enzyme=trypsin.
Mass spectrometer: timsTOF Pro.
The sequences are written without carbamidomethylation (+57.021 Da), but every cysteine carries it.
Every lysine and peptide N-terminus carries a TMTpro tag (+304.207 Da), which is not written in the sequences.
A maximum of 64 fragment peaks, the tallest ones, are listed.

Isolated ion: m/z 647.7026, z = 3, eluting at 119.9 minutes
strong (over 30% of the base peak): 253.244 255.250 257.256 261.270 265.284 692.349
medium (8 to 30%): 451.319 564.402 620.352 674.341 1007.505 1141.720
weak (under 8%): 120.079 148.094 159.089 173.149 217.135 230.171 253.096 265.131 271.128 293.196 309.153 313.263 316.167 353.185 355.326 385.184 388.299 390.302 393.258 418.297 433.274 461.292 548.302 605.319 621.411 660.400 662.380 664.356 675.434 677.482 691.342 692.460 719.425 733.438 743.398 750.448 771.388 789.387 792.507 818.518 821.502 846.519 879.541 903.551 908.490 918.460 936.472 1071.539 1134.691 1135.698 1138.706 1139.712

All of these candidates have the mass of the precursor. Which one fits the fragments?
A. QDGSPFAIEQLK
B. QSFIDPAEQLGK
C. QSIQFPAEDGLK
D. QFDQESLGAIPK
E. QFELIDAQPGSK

A, sequence QDGSPFAIEQLK. Matched b and y ions: 10 for A, 2 for B, 3 for C, 2 for D and 2 for E.

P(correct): 0.99
Matched peaks: 451.32 y1, 564.40 y2, 692.46 y3, 821.50 y4, 433.27 b1, 548.30 b2, 605.32 b3, 692.35 b4, 936.47 b6, 1007.51 b7, 675.43 y3-NH3, 674.34 b4-H2O, 771.39 b5-H2O, 918.46 b6-H2O, 664.36 a4, 120.08 imm F